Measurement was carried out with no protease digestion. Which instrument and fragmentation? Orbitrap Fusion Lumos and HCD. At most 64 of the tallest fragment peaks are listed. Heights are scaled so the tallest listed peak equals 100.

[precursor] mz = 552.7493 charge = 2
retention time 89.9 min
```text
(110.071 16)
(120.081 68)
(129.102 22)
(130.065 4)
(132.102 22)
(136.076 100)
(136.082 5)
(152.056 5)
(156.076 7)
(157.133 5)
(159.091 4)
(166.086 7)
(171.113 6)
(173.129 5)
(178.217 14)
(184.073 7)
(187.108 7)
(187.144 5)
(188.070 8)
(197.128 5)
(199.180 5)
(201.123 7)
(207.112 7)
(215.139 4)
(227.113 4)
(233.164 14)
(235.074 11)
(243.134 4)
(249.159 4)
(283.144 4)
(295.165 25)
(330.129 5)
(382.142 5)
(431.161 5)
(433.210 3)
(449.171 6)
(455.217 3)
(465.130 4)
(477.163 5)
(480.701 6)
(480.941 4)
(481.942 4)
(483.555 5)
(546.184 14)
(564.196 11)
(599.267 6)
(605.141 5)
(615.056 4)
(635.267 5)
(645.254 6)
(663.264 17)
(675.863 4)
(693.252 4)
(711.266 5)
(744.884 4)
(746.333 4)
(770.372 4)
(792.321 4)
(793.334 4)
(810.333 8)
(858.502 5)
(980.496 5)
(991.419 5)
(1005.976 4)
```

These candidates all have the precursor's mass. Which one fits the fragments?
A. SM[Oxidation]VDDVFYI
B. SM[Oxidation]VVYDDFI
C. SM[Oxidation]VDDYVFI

The answer is A.

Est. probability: 0.99
Peak assignments:
ion	m/z
Imm-F	120.081
y1	132.102
Imm-Y	136.076
b2	235.074
y2	295.165
int VDD	330.129
b4-18	431.161
b4	449.171
int M[Oxidation]VDD	477.163
b5-18	546.184
b5	564.196
b6-64	599.267
a6	635.267
b6-18	645.254
b6	663.264
b7-64	746.333
b7-18	792.321
b7	810.333